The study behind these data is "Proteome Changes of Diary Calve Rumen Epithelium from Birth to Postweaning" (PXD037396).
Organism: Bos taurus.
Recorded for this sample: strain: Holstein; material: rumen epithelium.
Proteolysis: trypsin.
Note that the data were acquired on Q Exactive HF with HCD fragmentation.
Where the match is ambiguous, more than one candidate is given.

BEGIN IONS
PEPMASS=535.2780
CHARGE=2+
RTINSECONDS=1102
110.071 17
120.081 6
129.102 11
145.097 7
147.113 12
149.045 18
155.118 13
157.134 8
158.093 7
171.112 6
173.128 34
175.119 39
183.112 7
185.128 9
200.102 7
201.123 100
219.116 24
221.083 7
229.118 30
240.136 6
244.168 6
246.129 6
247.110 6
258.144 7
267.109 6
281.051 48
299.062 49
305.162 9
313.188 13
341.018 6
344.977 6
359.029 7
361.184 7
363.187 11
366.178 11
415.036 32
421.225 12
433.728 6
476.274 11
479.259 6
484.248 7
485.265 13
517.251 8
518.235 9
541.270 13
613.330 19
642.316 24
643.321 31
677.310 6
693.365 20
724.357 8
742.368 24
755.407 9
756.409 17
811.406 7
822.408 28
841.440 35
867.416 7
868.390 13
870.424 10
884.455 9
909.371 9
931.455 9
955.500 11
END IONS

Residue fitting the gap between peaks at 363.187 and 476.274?
The observed gap, 113.087, agrees with the residue mass of leucine or isoleucine (L/I), 113.084.

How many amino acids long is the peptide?
9 amino acid residues.

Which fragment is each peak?
147.113	y_1
363.187	y_3
476.274	y_4
613.330	y_5
742.368	y_6
841.440	y_7
421.225	y_7++
229.118	b_2
129.102	y_1-H2O
258.144	y_2-H2O
724.357	y_6-H2O
201.123	a_2
366.178	int. VEH
479.259	int. IVEH
110.071	imm(H)

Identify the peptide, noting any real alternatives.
{"DIVEHLSEK": "99%"}
Probable co-eluting peptide: IAQITGPPDR [z=2] - y_1 175.119, b_2 185.128, b_3 313.188, y_4 484.248, y_5 541.270, y_6 642.316, y_7 755.407